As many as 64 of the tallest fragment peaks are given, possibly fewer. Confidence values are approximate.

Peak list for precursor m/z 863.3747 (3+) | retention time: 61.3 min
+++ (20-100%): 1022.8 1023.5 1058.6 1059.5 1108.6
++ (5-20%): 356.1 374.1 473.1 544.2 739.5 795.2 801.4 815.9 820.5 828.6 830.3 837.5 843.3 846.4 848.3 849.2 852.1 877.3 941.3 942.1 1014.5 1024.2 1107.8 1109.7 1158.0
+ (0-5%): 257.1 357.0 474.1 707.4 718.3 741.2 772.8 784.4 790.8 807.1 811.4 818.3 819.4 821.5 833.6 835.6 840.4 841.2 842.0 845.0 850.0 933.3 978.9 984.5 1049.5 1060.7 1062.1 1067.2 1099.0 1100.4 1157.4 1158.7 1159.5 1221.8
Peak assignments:
- 784.4: y11++
- 848.3: y12++
- 877.3: y13++
- 941.3: y14++
- 1022.8: y15++
- 1058.6: y16++
- 1107.8: y17++
- 801.4: y19+++
- 374.1: b4
- 473.1: b5
- 544.2: b6
- 795.2: y19-H2O+++
- 356.1: b4-H2O
- 818.3: b8-H2O
- 357.0: b4-H2O M+1
- 474.1: b5 M+1
Likeliest peptide: [Carbamyl]-GSSVVAYEGQSWHDYC[Carbamidomethyl]FHC[Carbamidomethyl]KK
Est. probability: 0.80
Next best: anything else (confidence 0.20)

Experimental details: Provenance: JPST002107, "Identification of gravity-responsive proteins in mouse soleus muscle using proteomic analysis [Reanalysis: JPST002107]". The sample is from Mus musculus. The sample: strain: C57BL/6J; material: soleus muscle; treatment: hypergravity. Cleaved with trypsin. Tandem mass spectra were obtained on LTQ Orbitrap Elite. Fragment tolerance: 0.5 m/z.